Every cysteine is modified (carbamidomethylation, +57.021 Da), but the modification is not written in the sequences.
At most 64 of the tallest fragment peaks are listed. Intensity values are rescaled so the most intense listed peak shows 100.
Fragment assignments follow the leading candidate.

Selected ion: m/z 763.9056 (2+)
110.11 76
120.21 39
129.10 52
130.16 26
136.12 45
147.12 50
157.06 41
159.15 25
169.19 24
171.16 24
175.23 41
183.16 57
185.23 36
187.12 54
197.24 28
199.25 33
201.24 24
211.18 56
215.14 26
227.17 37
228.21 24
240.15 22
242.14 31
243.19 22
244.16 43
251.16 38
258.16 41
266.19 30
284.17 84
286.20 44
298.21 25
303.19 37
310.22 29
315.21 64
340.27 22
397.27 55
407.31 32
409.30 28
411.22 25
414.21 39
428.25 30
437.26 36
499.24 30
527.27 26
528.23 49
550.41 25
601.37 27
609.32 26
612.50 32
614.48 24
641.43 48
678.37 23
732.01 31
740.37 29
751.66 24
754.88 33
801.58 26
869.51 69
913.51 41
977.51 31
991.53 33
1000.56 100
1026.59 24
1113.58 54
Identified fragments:
  1000.56 y8
  284.17 y2
  110.11 immonium H
  869.51 y7
  397.27 y3
  1113.58 y9
  129.10 a2
  147.12 y1
  528.23 y4
  641.43 y5
  286.20 b3
  157.06 b2
  258.16 a3
  414.21 b4
  754.88 p-H2O++
  266.19 y2-H2O
  740.37 y6
  527.27 b5
Call: VGEQLMEVLMLHK
Confidence in the match: 99%
PTMs: none
Chemical formula: C67H115N17O19S2
Mass error: -2.0 ppm
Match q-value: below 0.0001
Neutral mass: 1525.797 Da
Residues whose order the peaks leave open: V1-G2

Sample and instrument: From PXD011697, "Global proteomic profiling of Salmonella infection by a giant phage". Sample species: Salmonella phage SPN3US. The sample: material: cells; medium: M9CA medium with glucose. The digest was prepared with trypsin. Data were collected on Orbitrap Fusion Lumos. MS2 resolution: low (0.5 m/z tolerance).